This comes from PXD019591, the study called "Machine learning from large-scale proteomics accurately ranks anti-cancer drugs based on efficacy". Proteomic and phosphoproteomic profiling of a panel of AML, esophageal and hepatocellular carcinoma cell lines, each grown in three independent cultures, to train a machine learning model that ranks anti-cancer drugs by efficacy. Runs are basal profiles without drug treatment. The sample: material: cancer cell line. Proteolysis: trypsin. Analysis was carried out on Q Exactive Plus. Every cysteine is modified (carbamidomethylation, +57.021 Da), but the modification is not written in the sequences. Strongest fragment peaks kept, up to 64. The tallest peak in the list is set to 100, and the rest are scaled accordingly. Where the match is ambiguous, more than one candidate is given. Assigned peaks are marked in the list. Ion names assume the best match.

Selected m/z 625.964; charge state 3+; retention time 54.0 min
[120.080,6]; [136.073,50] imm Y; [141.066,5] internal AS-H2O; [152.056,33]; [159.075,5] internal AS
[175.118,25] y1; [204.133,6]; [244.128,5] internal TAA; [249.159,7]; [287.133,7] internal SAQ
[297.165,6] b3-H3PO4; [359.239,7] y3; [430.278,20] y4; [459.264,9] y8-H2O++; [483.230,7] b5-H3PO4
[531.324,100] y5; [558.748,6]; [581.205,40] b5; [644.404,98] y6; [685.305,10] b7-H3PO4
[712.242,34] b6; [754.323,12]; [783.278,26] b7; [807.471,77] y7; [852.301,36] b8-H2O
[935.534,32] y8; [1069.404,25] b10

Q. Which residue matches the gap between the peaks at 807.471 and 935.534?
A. It works out to 128.063, which fits glutamine (Q) (residue mass 128.059).

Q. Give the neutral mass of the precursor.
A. 1874.870 Da. Working: subtract the proton mass 1.00728 from the m/z, then multiply by 3.

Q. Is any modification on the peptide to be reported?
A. Yes. Modification(s): phosphorylation on S3.

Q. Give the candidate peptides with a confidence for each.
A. {"RAS(ph)GEMASAQYITAALR": "near certain"}

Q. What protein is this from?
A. Ubiquitin carboxyl-terminal hydrolase 14 (USP14, P54578), residues 141 to 157.

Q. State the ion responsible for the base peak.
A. m/z 531.324 corresponds to y5, i.e. the last 5 residues (TAALR), charge 1+.